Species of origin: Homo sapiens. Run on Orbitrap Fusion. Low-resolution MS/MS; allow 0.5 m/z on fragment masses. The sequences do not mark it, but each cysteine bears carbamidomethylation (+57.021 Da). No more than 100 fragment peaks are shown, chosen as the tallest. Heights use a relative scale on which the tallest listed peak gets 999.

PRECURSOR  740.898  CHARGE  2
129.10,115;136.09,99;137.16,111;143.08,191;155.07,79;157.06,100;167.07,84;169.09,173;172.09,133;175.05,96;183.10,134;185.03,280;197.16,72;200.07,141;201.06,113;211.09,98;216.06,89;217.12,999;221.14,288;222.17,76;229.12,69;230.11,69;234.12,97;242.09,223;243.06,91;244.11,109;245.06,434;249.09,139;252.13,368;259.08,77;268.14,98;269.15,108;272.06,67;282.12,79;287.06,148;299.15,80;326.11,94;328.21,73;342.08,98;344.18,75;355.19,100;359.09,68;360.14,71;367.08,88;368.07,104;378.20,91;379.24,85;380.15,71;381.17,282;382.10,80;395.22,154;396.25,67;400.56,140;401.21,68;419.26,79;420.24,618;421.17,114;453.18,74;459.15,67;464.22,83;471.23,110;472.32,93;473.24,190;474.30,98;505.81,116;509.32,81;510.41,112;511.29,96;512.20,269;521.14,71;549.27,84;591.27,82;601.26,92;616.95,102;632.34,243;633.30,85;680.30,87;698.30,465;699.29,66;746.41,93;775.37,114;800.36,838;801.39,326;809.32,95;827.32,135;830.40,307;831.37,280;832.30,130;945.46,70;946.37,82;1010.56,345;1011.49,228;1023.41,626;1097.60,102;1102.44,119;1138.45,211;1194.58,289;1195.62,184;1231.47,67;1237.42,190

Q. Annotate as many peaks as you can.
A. 155.07 is y1+ | 252.13 is y2+ | 420.24 is y4+ | 632.34 is y6+ | 800.36 is y8+ | 401.21 is y8++ | 1010.56 is y10+ | 505.81 is y10++ | 1097.60 is y11+ | 549.27 is y11++ | 1194.58 is y12+ | 143.08 is b2+ | 200.07 is b3+ | 287.06 is b4+ | 471.23 is b6+ | 946.37 is b11+ | 137.16 is y1-H2O+ | 234.12 is y2-H2O+ | 269.15 is b4-H2O+ | 453.18 is b6-H2O+ | 172.09 is a3+ | 259.08 is a4+ | 421.17 is y4+ isotope | 633.30 is y6+ isotope | 801.39 is y8+ isotope | 1011.49 is y10+ isotope | 1195.62 is y12+ isotope

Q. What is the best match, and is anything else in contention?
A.
1. AAGSPSPLPAPDPAPK[+8.0142] (0.99)

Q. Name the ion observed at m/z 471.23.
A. m/z 471.23 is labelled b6+, which refers to the first 6 residues (AAGSPS), charge 1+.